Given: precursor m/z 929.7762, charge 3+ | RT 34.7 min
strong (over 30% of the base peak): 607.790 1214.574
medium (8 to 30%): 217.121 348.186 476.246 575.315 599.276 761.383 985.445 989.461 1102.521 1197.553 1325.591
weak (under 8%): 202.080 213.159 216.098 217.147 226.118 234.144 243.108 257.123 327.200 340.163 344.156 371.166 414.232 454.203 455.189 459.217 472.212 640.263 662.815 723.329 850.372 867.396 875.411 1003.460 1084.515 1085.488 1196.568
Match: VLNSQSESSAVTNQQPQNNGEVQNSK
Conf.: 0.99
PTMs: none
Mass error: +0.0 ppm
Explained intensity: 92%
Cleavages seen: 13 of 25
Taxon: Mus musculus
Observed mass: 2786.307 Da
Assigned peaks: {"y2": 234.144, "y3": 348.186, "y4": 476.246, "y5": 575.315, "y7": 761.383, "y8": 875.411, "y9": 989.461, "y11": 1214.574, "y11++": 607.790, "b2": 213.159, "b3": 327.200, "b4": 414.232, "b10": 1003.460, "b11": 1102.521, "y2-NH3": 217.121, "y4-NH3": 459.217, "y11-H2O": 1196.568, "y11-NH3": 1197.553, "y11-NH3++": 599.276, "y12-NH3": 1325.591, "y12-H2O++": 662.815, "b10-H2O": 985.445, "b11-H2O": 1084.515, "int(NS)": 202.080, "int(SQ)": 216.098, "int(QP)": 226.118, "int(NQ)": 243.108, "int(QQ)": 257.123, "int(PQN)": 340.163, "int(TNQ)": 344.156, "int(NQQ)": 371.166, "int(PQNN)": 454.203, "int(TNQQ)": 472.212, "int(PQNNGE)": 640.263}

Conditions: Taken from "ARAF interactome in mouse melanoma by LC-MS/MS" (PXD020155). This one is from Mus musculus. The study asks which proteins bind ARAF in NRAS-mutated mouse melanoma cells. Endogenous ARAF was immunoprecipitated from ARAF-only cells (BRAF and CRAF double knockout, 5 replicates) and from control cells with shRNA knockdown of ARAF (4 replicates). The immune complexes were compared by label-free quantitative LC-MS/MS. Recorded for this sample: strain: NRAS-mutated mouse melanoma cells; material: cultured melanoma cells; medium: HAM F-12 with 10% fetal bovine serum; extract: anti-ARAF immunoprecipitation, on-bead tryptic digest. The protease used was trypsin. Which instrument and fragmentation? Q Exactive HF-X and HCD.